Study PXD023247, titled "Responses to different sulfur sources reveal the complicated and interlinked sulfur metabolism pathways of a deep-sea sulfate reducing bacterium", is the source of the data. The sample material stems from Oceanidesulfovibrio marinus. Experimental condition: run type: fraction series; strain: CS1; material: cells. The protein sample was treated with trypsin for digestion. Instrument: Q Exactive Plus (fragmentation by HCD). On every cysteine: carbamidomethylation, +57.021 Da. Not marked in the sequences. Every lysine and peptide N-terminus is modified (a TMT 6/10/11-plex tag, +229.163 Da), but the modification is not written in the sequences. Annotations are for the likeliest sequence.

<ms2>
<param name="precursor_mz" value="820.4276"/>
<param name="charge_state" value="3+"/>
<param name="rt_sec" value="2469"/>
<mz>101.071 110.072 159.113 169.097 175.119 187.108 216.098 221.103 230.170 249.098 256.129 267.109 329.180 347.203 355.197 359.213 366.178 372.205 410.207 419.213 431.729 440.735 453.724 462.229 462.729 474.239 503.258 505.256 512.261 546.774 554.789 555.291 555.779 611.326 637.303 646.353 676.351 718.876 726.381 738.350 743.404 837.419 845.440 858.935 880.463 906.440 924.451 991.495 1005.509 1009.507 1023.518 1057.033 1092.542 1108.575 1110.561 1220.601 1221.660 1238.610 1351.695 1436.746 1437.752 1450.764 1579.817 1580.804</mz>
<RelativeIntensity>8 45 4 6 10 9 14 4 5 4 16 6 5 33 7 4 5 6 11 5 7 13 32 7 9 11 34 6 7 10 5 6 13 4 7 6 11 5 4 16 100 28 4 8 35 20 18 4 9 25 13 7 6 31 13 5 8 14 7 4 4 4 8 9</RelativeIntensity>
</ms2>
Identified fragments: 175.119 y1, 347.203 y3, 462.229 y4, 646.353 y6, 743.404 y7, 372.205 y7++, 880.463 y8, 440.735 y8++, 1009.507 y9, 505.256 y9++, 1108.575 y10, 554.789 y10++, 1221.660 y11, 1436.746 y13, 718.876 y13++, 359.213 b1, 474.239 b2, 637.303 b3, 738.350 b4, 837.419 b5, 924.451 b6, 1023.518 b7, 1238.610 b9, 1351.695 b10, 1450.764 b11, 1579.817 b12, 858.935 b13++, 1057.033 b17++, 726.381 y7-NH3, 431.729 y8-H2O++, 991.495 y9-H2O, 906.440 b6-H2O, 1005.509 b7-H2O, 1220.601 b9-H2O, 159.113 VS-CO internal, 169.097 PA internal, 187.108 VS internal, 216.098 SQ internal, 249.098 EH-H2O internal, 267.109 EH internal, 329.180 SQI internal, 366.178 VEH internal, 101.071 imm. Q, 110.072 imm. H, 230.170 tag ion, 555.291 y10++ M+1, 1437.752 y13 M+1
Ranked matches:
#1 EDYTVSVSQIVEHPALDATR	99%
Formula: C104[13C]4H172N27[15N]O37 | Share of listed intensity explained: 76% | Bonds covered: 16 of 19 | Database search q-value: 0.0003 | Observed mass: 2458.261 Da